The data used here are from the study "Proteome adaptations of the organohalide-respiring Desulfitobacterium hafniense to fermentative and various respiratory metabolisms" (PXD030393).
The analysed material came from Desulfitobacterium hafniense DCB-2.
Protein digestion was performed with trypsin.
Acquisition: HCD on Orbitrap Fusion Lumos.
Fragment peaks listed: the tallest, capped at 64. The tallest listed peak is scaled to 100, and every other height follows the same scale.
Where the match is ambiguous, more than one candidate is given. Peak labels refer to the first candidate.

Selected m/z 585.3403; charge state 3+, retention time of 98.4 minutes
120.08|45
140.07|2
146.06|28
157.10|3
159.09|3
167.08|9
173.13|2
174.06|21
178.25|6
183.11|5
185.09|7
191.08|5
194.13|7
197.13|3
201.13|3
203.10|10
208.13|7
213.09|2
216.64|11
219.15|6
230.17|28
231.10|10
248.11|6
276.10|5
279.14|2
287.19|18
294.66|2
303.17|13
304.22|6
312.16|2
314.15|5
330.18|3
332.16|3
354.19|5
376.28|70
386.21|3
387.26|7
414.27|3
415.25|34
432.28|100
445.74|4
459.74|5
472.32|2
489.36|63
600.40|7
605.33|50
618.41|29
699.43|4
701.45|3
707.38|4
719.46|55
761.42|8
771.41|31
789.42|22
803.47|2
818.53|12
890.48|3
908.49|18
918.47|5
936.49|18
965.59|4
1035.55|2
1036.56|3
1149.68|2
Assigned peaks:
immonium F: 120.08
int. PS-CO: 157.10
immonium W: 159.09
int. PS-H2O: 167.08
int. VT-CO: 173.13
int. VT-H2O: 183.11
int. PS: 185.09
int. VT: 201.13
int. TE-CO: 203.10
int. TE-H2O: 213.09
whole tag: 230.17
int. TE: 231.10
b1: 287.19
int. PSF-H2O: 314.15
int. PSF: 332.16
y1: 376.28
a2: 387.26
b2: 415.25
y2: 489.36
y3-H2O: 600.40
b3: 605.33
y3: 618.41
y4-H2O: 701.45
y4: 719.46
a5: 761.42
b5-H2O: 771.41
b5: 789.42
y5: 818.53
a6: 908.49
b6-H2O: 918.47
b6: 936.49
y6: 965.59
b7: 1035.55
y8: 1149.68
Best match: [+229.1629]-GQW[+3.9949]PSFVTEIK[+229.1629]
Reliability: high
Lower-ranked matches: none in contention
PTMs: a TMT 6/10/11-plex tag on the N-terminus, oxidation to kynurenine on W3 and a TMT 6/10/11-plex tag on K11 | Precursor mass error: +9.9 ppm | Bonds covered: 9 of 10 | From protein: Sulfite reductase, dissimilatory-type alpha subunit (Dhaf_0252, B8G0Q1) | Position in protein: 15-25 | Measured neutral mass: 1752.999 Da